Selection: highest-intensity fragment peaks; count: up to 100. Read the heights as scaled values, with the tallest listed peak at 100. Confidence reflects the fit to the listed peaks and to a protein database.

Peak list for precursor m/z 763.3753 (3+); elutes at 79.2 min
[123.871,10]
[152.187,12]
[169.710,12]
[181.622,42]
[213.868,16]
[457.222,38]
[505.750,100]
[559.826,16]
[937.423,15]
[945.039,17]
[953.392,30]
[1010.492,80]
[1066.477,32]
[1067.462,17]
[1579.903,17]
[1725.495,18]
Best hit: SDAAHENVELLVPPEGSVPGDR
Probability: 0.60
Other candidates: none of these, 0.40
Neutral mass: 2287.104 Da
Matched peaks: 457.222 -> y(9)^2, 1010.492 -> y(10), 505.750 -> y(10)^2, 953.392 -> b(9), 1066.477 -> b(10)

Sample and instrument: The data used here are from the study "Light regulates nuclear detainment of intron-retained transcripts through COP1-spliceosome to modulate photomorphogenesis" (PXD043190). organism=Arabidopsis thaliana. Conditions of this sample: genotype: DCS1 overexpression (YFP tag); treatment: immunoprecipitation bait DCS1 (YFP tag). Protease for the digest: trypsin. How were the spectra acquired? On Orbitrap Fusion, using HCD.